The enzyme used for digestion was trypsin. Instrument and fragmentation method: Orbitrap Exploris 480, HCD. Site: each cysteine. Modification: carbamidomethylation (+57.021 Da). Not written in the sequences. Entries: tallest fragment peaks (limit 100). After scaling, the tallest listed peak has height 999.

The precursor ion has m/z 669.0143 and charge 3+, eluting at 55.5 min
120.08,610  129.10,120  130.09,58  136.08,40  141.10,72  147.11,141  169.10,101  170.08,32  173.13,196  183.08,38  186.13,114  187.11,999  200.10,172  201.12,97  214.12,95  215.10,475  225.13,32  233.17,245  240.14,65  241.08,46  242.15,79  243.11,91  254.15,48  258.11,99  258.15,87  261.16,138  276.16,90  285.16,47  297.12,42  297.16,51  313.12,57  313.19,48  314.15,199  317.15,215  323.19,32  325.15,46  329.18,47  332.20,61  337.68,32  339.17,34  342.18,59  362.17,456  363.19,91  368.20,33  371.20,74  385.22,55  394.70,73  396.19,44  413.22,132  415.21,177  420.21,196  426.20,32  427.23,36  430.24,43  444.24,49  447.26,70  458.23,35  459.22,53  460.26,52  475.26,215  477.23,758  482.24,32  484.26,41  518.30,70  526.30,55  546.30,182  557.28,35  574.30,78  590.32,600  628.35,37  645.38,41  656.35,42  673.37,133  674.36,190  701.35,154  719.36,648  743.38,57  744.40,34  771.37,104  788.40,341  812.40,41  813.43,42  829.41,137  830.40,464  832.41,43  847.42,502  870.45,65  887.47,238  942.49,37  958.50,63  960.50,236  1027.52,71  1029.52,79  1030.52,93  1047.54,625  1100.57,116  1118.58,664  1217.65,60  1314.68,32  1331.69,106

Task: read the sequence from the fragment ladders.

In neutral form, the 3+ precursor at m/z 669.0143 has a mass of 2004.021 Da.

The y series goes from the C-terminus, and its starting value is water plus a proton (19.018):
y1 147.11: +128.09 = K
y2 276.16: +129.05 = E
y3 363.19: +87.03 = S
y4 420.21: +57.02 = G
y5 477.23: +57.02 = G
y6 590.32: +113.09 = L/I
y7 719.36: +129.04 = E
y8 847.42: +128.06 = Q
y9 960.50: +113.08 = L/I
y10 1047.54: +87.04 = S
y11 1118.58: +71.04 = A
y12 1217.65: +99.07 = V
y13 1331.69: +114.04 = N
From the final y ion to the whole peptide (MH+): 673.34 = a gap (residues unknown)

Reading from the N-terminal end, the b series starts at a proton (1.007):
b2 215.10: +214.09 = maybe D + V; order not shown
b3 362.17: +147.07 = F
b4 475.26: +113.09 = L/I
b5 546.30: +71.04 = A
b6 674.36: +128.06 = Q
b7 788.40: +114.04 = N
b8 887.47: +99.07 = V
b9 958.50: +71.03 = A

Sequence with mass gaps: [214.09]FLAQNVASLQELGGSEK. Read L as L or I.

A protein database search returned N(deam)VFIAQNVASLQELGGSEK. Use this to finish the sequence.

The gap of 214.09 is N(deam)V, calculated 214.095.
The whole peptide comes to 2004.016 Da, against 2004.021 measured.

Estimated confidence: 95%
Fragment annotation: y1 147.11, y2 276.16, y3 363.19, y4 420.21, y5 477.23, y6 590.32, y7 719.36, y8 847.42, y9 960.50, y10 1047.54, y11 1118.58, y12 1217.65, y13 1331.69, b2 215.10, b3 362.17, b4 475.26, b5 546.30, b6 674.36, b7 788.40, b8 887.47, b9 958.50, y1-18 129.10, y1-17 130.09, y2-18 258.15, y5-18 459.22, y7-18 701.35, y8-18 829.41, y8-17 830.40, y8-18^2 415.21, y9-18 942.49, y10-18 1029.52, y10-17 1030.52, y11-18 1100.57, y16-18^2 813.43, b4-17 458.23, b6-18 656.35, b7-17 771.37, b8-17 870.45, b10-18 1027.52, a2 187.11, a4 447.26, a5 518.30, internal SL-28 173.13, internal NV-28 186.13, internal AQ 200.10, internal SL 201.12, internal NV 214.12, internal FI-28 233.17, internal LQ 242.15, internal QN 243.11, internal QE 258.11, internal FI 261.16, internal NVA 285.16, internal IAQ 313.19, internal AQN 314.15, internal SLQ 329.18, internal FIA 332.20, internal QNV 342.18, internal LQE 371.20, internal AQNV 413.22, internal IAQN 427.23, internal FIAQ 460.26, imm(F) 120.08